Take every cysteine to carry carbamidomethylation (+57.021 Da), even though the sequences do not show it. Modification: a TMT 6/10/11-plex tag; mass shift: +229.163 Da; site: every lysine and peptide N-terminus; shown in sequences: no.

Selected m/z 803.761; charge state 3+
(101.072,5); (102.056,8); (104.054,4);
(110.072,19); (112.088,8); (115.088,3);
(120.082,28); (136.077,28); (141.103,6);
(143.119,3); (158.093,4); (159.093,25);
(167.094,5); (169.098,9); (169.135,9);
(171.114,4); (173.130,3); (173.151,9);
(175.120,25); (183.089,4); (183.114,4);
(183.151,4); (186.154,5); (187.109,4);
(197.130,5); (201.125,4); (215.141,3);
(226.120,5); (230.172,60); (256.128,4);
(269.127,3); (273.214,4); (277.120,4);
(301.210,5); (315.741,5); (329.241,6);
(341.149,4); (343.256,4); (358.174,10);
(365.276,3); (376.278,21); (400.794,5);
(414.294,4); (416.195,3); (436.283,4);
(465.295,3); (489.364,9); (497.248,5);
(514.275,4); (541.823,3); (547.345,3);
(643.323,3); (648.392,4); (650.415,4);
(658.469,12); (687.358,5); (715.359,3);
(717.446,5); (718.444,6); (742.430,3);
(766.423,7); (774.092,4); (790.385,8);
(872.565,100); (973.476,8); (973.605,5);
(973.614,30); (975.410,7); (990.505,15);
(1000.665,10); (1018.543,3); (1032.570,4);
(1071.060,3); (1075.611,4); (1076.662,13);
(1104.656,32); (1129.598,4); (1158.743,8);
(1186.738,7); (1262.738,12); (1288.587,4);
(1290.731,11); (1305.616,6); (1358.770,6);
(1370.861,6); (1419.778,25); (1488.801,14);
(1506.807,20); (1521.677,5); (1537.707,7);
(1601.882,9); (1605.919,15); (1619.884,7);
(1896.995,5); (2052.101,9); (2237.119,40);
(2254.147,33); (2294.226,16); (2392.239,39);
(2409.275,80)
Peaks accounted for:
imm. E	102.056
imm. M	104.054
imm. R-NH3	112.088
imm. F	120.082
imm. W	159.093
int PAG	226.120
cleaved tag	230.172
a1	273.214
b1	301.210
y4-NH3	341.149
y4	358.174
y5-NH3	497.248
y5	514.275
y6	643.323
b2	658.469
y7	790.385
b4	872.565
y9-NH3	973.476
b5	973.605
y9	990.505
a6	1076.662
b6	1104.656
a7	1262.738
y11-NH3	1288.587
b7	1290.731
y11	1305.616
b8	1419.778
b9-H2O	1488.801
b9	1506.807
y13	1537.707
b10-H2O	1601.882
b10	1619.884
b13	2052.101
precursor	2409.275
Rank 1: AKVDTMWESLFERPAGN
Chance of being right: 0.99
PTMs: only the fixed ones
Monoisotopic mass: 2408.2564 Da
Matched intensity: 52%
Bonds covered: 12 of 16
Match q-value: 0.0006
Protein: 3-octaprenyl-4-hydroxybenzoate carboxy-lyase (ubiD, Q0K7T5)
Location: 493-509
Protein's organism: Cupriavidus necator
Neutral mass: 2408.261 Da
Order not shown by the fragments: V3-D4, P14-N17

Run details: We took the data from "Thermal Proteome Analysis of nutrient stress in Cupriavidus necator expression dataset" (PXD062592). The sample under study is from Cupriavidus necator H16. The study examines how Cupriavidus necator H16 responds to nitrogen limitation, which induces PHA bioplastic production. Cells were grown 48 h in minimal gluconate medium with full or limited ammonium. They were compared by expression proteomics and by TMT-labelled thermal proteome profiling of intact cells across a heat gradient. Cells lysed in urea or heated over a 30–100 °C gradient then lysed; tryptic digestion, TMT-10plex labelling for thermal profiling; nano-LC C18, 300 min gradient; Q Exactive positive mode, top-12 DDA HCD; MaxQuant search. Proteolysis: trypsin. The spectra were recorded on Q Exactive. Fragment peaks have been charge-reduced to 1+ wherever their charge could be determined.